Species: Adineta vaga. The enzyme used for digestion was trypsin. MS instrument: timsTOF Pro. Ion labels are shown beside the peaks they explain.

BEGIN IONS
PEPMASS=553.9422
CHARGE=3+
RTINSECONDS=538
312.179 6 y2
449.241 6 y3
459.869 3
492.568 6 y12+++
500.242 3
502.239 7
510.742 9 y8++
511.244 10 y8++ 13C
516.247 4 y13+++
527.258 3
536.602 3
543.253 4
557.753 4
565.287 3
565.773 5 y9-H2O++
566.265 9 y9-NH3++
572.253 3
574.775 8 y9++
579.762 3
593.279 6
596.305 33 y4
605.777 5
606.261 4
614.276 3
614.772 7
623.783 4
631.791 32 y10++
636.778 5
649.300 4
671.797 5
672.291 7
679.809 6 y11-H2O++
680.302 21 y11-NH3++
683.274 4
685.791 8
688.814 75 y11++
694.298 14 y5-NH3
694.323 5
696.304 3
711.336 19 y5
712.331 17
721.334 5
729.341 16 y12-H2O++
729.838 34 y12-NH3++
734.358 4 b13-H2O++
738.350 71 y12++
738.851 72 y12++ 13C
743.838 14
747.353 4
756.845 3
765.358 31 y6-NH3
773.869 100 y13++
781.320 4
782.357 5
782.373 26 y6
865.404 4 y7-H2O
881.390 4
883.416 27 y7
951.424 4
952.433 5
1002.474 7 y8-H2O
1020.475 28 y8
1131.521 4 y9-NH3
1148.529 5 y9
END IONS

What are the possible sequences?
IAVNNQHTADFHHR
Chance of being right: 99%